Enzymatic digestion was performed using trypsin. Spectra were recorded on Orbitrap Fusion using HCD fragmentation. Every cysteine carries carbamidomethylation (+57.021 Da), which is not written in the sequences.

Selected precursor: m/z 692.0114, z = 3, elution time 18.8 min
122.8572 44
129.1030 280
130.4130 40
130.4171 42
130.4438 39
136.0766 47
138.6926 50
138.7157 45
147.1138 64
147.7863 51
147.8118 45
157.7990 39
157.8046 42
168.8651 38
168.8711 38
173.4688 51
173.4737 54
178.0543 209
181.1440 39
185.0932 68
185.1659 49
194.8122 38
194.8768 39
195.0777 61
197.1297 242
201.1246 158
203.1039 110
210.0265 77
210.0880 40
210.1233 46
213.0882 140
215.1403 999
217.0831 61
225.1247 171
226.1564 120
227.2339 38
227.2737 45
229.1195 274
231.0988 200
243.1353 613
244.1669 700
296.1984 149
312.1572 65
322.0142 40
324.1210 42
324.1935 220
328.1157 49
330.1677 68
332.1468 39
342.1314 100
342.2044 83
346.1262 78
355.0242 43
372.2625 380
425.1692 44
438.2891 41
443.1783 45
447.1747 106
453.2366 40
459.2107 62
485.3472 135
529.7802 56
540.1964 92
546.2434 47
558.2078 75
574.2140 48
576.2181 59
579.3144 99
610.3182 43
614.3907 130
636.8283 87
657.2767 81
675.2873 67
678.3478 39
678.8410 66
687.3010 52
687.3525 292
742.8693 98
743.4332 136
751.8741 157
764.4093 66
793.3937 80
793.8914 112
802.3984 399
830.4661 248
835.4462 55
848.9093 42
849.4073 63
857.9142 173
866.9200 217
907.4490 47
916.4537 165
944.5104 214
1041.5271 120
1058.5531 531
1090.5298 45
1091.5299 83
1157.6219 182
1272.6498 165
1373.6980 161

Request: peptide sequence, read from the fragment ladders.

Precursor at m/z 692.0114 and 3+, hence neutral mass 2073.012 Da.

The y ions, taken from the C-terminus, build up from water plus a proton (19.018):
y1 147.1138: +128.0960 = K
y2 244.1669: +97.0531 = P
y3 372.2625: +128.0956 = K
y4 485.3472: +113.0847 = L/I
y5 614.3907: +129.0435 = E
y6 743.4332: +129.0425 = E
y7 830.4661: +87.0329 = S
y8 944.5104: +114.0443 = N
y9 1058.5531: +114.0427 = N
y10 1157.6219: +99.0688 = V
y11 1272.6498: +115.0279 = D
y12 1373.6980: +101.0482 = T
Step from the last y ion to MH+: 700.32 = an unresolved gap

b series read N-terminus first; origin at a proton (1.007):
b2 243.1353: +242.1280 = a gap that could be E + L/I, or K + N
b3 342.2044: +99.0691 = V

From b 342.2044, y 1373.6980 and the neutral mass: 359.12 = an unresolved gap

So far the sequence reads [242.1280]V[359.12]TDVNNSEELKPK, with masses in place of the unread parts. L stands for leucine or isoleucine, which have the same mass.

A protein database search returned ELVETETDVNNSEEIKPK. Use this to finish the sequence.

242.1280 = EL (calculated 242.127)
359.12 = ETE (calculated 359.133)
Calculated mass 2073.011 Da; observed 2073.012 Da.

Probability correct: 99%
Peaks accounted for: 129.1030 y1-H2O, 147.1138 y1, 201.1246 int(VE-CO), 203.1039 int(ET-CO), 213.0882 int(ET-H2O), 215.1403 a2, 217.0831 int(TD), 225.1247 b2-H2O, 226.1564 y2-H2O, 229.1195 int(VE), 231.0988 int(ET), 243.1353 b2, 244.1669 y2, 312.1572 int(VET-H2O), 324.1935 b3-H2O, 328.1157 int(ETD-H2O), 330.1677 int(VET), 332.1468 int(TET), 342.2044 b3, 346.1262 int(ETD), 372.2625 y3, 447.1747 int(TETD), 453.2366 b4-H2O, 459.2107 int(VETE), 485.3472 y4, 529.7802 y9(2+), 579.3144 y10(2+), 614.3907 y5, 636.8283 y11(2+), 678.3478 y12-H2O(2+), 678.8410 y12-NH3(2+), 687.3525 y12(2+), 742.8693 y13-H2O(2+), 743.4332 y6, 751.8741 y13(2+), 793.3937 y14-H2O(2+), 793.8914 y14-NH3(2+), 830.4661 y7, 857.9142 y15-H2O(2+), 866.9200 y15(2+), 907.4490 y16-H2O(2+), 916.4537 y16(2+), 944.5104 y8, 1041.5271 y9-NH3, 1058.5531 y9, 1157.6219 y10, 1272.6498 y11, 1373.6980 y12